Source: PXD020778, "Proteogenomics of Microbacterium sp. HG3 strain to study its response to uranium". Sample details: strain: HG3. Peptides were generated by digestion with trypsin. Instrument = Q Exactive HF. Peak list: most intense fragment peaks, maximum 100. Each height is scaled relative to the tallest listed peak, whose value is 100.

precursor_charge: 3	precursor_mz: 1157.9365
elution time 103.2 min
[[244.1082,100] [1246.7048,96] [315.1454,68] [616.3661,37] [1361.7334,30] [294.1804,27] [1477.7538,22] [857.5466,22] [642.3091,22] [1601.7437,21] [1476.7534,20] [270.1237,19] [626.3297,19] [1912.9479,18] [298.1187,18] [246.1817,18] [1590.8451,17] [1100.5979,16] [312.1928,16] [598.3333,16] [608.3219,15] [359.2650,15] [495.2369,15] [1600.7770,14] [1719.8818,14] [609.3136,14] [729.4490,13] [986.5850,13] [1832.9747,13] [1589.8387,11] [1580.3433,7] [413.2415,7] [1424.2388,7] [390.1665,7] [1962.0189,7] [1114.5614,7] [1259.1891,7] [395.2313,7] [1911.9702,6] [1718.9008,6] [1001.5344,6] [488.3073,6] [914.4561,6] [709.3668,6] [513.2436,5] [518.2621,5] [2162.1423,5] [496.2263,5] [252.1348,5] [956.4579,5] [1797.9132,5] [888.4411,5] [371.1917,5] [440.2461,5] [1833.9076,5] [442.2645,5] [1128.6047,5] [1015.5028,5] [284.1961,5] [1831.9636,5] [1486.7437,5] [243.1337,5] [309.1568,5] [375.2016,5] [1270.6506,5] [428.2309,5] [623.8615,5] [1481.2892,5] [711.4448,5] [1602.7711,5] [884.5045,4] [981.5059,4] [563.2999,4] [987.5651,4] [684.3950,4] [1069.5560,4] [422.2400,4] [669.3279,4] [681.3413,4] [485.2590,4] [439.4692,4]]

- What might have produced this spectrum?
  WGAPTITNDGVSIAKEIELDDPYEKIGAELVK
Est. probability: 99%

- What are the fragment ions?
  243.13 internal EI
244.11 b2
246.18 y2
294.18 internal PTI-H2O
312.19 internal PTI
315.15 b3
359.27 y3
371.19 internal IGAE
390.17 internal PYE
413.24 internal PTIT
442.26 internal IAKE
485.26 internal EIEL
488.31 y4
495.24 b5-H2O
513.24 b5
518.26 internal PYEK
598.33 a6
608.32 b6-H2O
616.37 y6
623.86 y11 2+
626.33 b6
642.31 internal PTITND
709.37 b7-H2O
711.44 y7-H2O
729.45 y7
857.55 y8
956.46 b9
986.59 y9
1128.60 y20-NH3 2+
1246.70 y11
1361.73 y12
1476.75 y13
1477.75 y13 isotope
1589.84 y14
1590.85 y14 isotope
1718.90 y15
1831.96 y16

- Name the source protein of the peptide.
  Chaperonin GroEL (groL1, A0A4Y3QIR6, Microbacterium testaceum), residues 43 to 74 (other genes whose proteins hold it: 4).

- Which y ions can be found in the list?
  y2, y3, y4, y6, y7, y8, y9, y11, y12, y13, y14, y15 and y16.

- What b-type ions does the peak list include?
  b2, b3, b5, b6 and b9.

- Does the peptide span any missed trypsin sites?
  Uncut after K15 and K25; total 2.